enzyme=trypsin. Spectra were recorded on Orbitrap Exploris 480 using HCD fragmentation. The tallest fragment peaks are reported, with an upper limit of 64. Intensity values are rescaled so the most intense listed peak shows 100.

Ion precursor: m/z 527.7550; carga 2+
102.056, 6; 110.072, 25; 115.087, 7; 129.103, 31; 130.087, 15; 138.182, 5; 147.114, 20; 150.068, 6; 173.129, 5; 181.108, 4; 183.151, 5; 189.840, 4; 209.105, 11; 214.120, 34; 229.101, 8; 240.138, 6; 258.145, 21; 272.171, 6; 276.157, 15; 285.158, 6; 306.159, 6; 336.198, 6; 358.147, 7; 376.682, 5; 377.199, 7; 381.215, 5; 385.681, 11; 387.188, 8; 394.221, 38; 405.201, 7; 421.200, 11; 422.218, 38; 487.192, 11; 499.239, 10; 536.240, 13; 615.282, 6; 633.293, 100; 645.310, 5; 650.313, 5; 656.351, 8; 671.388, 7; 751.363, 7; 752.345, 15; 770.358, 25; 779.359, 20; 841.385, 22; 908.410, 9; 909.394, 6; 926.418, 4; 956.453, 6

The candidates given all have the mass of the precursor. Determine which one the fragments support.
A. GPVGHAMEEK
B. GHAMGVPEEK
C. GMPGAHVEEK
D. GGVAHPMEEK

GGVAHPMEEK, option D. b and y ions matched in the spectrum: 8 for A, 7 for B, 7 for C and 16 for D.

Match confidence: 0.99
Ions assigned: Imm-E at 102.056, Imm-H at 110.072, y1-H2O at 129.103, y1-NH3 at 130.087, y1 at 147.114, int AH-CO at 181.108, int AH at 209.105, b3 at 214.120, int PM at 229.101, y2-H2O at 258.145, y2 at 276.157, b4 at 285.158, int AHP at 306.159, int PME at 358.147, y6^2+ at 385.681, y3-H2O at 387.188, a5 at 394.221, y3 at 405.201, y7^2+ at 421.200, b5 at 422.218, int PMEE at 487.192, y9^2+ at 499.239, y4 at 536.240, y5-H2O at 615.282, y5 at 633.293, b7 at 650.313, a8 at 751.363, y6-H2O at 752.345, y6 at 770.358, b8 at 779.359, y7 at 841.385, b9 at 908.410